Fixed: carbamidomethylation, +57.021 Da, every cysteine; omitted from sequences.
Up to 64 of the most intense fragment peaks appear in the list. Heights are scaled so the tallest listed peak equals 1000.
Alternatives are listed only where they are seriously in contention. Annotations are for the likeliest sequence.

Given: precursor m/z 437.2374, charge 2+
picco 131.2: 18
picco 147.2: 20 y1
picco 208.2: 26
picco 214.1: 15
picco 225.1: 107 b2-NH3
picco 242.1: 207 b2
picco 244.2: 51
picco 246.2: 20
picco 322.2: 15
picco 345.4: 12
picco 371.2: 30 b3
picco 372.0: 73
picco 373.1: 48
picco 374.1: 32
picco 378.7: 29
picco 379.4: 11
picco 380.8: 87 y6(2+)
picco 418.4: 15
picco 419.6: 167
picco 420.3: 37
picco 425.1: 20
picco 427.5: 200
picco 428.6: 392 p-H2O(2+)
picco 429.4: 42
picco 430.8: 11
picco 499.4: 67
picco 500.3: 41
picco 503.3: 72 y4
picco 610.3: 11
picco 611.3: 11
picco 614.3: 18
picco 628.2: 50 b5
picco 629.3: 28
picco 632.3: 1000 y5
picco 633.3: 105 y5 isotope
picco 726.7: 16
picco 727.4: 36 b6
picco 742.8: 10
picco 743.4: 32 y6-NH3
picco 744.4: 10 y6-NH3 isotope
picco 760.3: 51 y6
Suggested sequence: LQEEQVK - almost certain
Explained intensity: 68%
Cleavages seen: 5 of 6
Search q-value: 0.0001
Precursor neutral mass: 872.460 Da
Residues whose order the peaks leave open: E4-Q5

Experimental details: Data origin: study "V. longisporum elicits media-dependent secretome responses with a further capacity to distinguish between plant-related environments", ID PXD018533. Taxon: Verticillium longisporum. The enzyme used for digestion was trypsin. Spectra were recorded on LTQ Orbitrap Velos using CID fragmentation. Fragment m/z values are accurate only to about 0.5.